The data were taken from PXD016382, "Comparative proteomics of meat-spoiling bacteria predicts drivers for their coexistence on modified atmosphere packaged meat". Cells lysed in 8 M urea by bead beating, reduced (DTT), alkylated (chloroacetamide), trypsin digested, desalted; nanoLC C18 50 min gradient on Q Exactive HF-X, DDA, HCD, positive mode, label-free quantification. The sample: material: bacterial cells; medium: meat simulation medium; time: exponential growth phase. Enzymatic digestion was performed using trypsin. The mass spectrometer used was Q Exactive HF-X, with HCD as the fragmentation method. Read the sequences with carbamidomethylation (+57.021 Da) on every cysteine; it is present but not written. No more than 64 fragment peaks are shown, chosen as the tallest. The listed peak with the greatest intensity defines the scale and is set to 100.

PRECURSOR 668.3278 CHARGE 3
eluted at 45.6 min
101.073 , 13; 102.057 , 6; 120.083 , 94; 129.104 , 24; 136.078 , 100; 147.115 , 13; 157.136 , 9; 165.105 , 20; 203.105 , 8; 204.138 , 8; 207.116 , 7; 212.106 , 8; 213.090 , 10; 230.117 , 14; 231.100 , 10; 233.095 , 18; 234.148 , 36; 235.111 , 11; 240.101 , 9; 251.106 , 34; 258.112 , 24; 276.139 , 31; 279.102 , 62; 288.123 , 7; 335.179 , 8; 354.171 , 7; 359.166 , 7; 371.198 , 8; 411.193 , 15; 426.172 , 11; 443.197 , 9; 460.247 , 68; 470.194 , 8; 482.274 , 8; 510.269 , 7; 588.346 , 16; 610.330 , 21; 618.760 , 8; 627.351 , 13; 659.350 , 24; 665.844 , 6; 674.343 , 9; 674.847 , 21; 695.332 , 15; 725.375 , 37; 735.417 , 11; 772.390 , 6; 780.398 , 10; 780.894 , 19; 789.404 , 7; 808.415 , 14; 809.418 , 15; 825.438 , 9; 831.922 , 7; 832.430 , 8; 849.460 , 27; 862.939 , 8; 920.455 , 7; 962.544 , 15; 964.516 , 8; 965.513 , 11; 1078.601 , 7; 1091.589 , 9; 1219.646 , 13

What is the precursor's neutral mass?
First m/z − 1.00728, then × 3: 2001.962 Da.

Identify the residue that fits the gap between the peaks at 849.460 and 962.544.
Observed 113.084, residue mass 113.084, matched to leucine or isoleucine (L/I).

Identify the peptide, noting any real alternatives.
YDFQTEGAEINFKPESK
How sure: very strong

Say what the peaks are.
101.073  imm Q
102.057  imm E
120.083  imm F
129.104  y1-H2O
136.078  imm Y
147.115  y1
203.105  TE-CO internal
212.106  QT-H2O internal
213.090  TE-H2O internal
230.117  QT internal
231.100  TE internal
234.148  y2
251.106  a2
276.139  FQ internal
279.102  b2
288.123  TEG internal
426.172  b3
460.247  y4
588.346  y5
610.330  y11^2+
665.844  y12-H2O^2+
674.847  y12^2+
725.375  y13^2+
735.417  y6
780.398  y14-H2O^2+
780.894  y14-NH3^2+
789.404  y14^2+
832.430  y7-NH3
849.460  y7
862.939  y15^2+
920.455  y16^2+
962.544  y8
1091.589  y9
1219.646  y11
Likely interfering peptide: QEIGVIGM(ox)GVMGK (2+), giving y2 204.138, b2 258.112, y3 335.179, b3 371.198, y7 695.332, y8 808.415